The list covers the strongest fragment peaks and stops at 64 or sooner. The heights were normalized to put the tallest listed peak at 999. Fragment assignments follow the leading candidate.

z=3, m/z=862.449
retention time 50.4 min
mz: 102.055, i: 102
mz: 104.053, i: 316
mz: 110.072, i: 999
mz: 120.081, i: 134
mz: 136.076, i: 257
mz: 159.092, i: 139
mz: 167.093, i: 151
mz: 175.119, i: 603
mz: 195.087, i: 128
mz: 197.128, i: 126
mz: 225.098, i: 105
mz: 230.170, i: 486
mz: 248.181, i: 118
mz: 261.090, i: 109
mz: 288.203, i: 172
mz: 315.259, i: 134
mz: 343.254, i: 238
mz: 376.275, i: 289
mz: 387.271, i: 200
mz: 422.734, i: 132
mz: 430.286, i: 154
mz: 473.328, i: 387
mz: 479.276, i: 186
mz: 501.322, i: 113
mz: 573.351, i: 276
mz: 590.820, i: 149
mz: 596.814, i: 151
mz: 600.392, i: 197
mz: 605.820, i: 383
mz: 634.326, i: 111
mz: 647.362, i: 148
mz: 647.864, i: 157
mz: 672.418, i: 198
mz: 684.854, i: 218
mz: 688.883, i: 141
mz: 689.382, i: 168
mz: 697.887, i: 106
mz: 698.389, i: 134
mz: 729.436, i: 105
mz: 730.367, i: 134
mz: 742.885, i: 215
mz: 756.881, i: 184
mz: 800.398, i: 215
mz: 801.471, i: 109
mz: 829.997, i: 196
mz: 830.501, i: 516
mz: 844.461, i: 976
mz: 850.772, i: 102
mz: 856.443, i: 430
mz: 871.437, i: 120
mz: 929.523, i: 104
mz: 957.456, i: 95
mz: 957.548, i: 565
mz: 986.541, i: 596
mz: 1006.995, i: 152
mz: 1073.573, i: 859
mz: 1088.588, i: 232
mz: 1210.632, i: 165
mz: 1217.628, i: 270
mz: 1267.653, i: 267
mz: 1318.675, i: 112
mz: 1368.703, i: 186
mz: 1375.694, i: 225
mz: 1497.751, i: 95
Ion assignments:
m/z 102.055: imm. E
m/z 104.053: imm. M
m/z 110.072: imm. H
m/z 159.092: imm. W
m/z 167.093: int. GH-CO
m/z 175.119: y(1)
m/z 195.087: int. GH
m/z 225.098: int. HS
m/z 230.170: whole tag
m/z 261.090: int. ME
m/z 288.203: y(2)
m/z 315.259: a(1)
m/z 343.254: b(1)
m/z 387.271: y(3)
m/z 473.328: a(3)
m/z 501.322: b(3)
m/z 573.351: y(4)
m/z 596.814: y(10)-H2O^2+
m/z 600.392: b(4)
m/z 605.820: y(10)^2+
m/z 634.326: y(11)^2+
m/z 672.418: y(5)
m/z 684.854: y(12)^2+
m/z 729.436: b(5)
m/z 756.881: b(12)^2+
m/z 800.398: b(13)^2+
m/z 844.461: b(6)
m/z 856.443: prec-H2O^3+
m/z 871.437: y(15)^2+
m/z 929.523: y(7)
m/z 957.456: b(16)^2+
m/z 957.548: b(7)
m/z 986.541: y(8)
m/z 1006.995: b(17)^2+
m/z 1073.573: y(9)
m/z 1088.588: b(8)
m/z 1210.632: y(10)
m/z 1217.628: b(9)
m/z 1267.653: y(11)
m/z 1318.675: b(10)
m/z 1368.703: y(12)
m/z 1375.694: b(11)
m/z 1497.751: y(13)
What it could be:
#1 [+229.1629]-IGTVEDLMETGHSGQEVWVIR, probability 99%
Modified residues: a TMT 6/10/11-plex tag on the N-terminus | Elemental formula: C110[13C]4H182N29[15N]O36S | Explained intensity: 76% | Bond coverage: 18 of 20 | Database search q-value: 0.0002 | Source protein: Ribosome maturation factor RimM (rimM, A0ABX6NG59) | Protein positions: 133-153 | Taxon: Oceanidesulfovibrio marinus | Residues the ladder does not order: G2-T3, Q15-E16

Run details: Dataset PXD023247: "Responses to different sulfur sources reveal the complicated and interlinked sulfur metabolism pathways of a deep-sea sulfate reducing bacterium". Organism of origin: Oceanidesulfovibrio marinus. Recorded for this sample: run type: fraction series; strain: CS1; material: cells. Proteins were cut into peptides with trypsin. Spectra were acquired by HCD fragmentation; the instrument was Q Exactive Plus.